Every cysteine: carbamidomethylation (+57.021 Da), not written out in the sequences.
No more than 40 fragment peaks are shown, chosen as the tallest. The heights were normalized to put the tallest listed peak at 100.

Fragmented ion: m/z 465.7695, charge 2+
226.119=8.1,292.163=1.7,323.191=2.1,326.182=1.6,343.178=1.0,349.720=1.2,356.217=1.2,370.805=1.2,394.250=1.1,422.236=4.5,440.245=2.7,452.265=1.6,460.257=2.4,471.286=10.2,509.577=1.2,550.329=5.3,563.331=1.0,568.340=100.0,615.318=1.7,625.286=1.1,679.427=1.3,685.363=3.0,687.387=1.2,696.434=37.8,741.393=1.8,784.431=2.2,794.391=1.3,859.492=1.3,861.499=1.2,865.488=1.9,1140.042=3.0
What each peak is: y4 471.286, y5 568.340, y6 696.434, y7 859.492, b4 460.257, b6 685.363, b6^2 343.178, b7 784.431, int. YK 292.163, int. PPQV 422.236
Top hit: AYKPPQVK
Confidence in the match: near certain
Monoisotopic mass: 929.5335 Da
Mass error: -9.7 ppm
Cleavages seen: 6 of 7
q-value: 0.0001
Source protein: Uncharacterized protein (PDIGIT_LOCUS13216, A0A9W4UTH9)
Residues: 51-58
Measured neutral mass: 929.524 Da

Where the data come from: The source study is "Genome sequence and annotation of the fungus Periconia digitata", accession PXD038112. The sample comes from Periconia digitata. Sample conditions: strain: Y3 (CNCM I-4278); material: mycelium. Digested with trypsin. The peptides were measured on timsTOF Pro.